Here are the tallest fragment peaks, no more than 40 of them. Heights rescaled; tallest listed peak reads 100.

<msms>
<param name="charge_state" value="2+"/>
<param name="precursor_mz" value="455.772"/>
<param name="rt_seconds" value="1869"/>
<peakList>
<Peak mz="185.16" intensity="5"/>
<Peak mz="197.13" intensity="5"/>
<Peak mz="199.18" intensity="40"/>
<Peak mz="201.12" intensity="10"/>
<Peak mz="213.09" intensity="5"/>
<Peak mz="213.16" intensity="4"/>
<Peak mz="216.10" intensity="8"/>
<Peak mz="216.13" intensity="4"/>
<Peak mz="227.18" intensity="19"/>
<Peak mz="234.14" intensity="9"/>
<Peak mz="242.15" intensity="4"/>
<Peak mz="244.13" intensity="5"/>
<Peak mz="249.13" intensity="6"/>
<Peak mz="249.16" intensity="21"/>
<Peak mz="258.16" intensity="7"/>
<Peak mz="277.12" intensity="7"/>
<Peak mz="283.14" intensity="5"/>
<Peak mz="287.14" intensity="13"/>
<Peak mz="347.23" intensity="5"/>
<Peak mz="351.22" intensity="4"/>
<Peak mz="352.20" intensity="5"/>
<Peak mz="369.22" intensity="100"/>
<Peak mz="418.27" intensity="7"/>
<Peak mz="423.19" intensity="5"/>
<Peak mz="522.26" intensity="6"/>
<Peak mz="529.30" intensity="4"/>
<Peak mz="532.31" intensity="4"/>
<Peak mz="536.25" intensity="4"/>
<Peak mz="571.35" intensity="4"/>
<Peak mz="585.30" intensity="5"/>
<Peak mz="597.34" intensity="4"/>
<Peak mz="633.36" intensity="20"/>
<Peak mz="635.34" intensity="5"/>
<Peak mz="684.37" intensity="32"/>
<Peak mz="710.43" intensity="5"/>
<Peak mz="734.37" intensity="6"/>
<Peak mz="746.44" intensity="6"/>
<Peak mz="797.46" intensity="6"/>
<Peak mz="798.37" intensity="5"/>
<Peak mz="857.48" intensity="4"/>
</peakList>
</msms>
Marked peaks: 369.22 y3 +PPR | 585.30 y5 +TD | 684.37 y6 +V | 797.46 y7 +I | 227.18 b2 +II | 351.22 y3-H2O | 352.20 y3-NH3 | 199.18 a2 | 185.16 int IV-CO | 201.12 int VT | 213.09 int DP | 213.16 int IV
Sequences that fit:
  IIVTDPPR, very strong
Formula: C41H71N11O12; Bond coverage: 4 of 7; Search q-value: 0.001; Protein: Uncharacterized RNA methyltransferase CT0009 (CT0009, Q8KGF9); Protein's organism: Chlorobaculum tepidum; Observed mass: 909.529 Da; Stretches of unproven order: T4-D5, P6-R8
Probable co-eluting peptide: YITNALSK, 2+, precursor 455.26. Ions: 234.14 y2 | 347.23 y3 | 418.27 y4 | 532.31 y5 | 633.36 y6 | 746.44 y7

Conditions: Taxon: Chlorobaculum tepidum TLS. Sample details: material: extracellular sulfur globules; time: 20 hours post incubation. Proteolytic enzyme: trypsin. Fragmentation | HCD.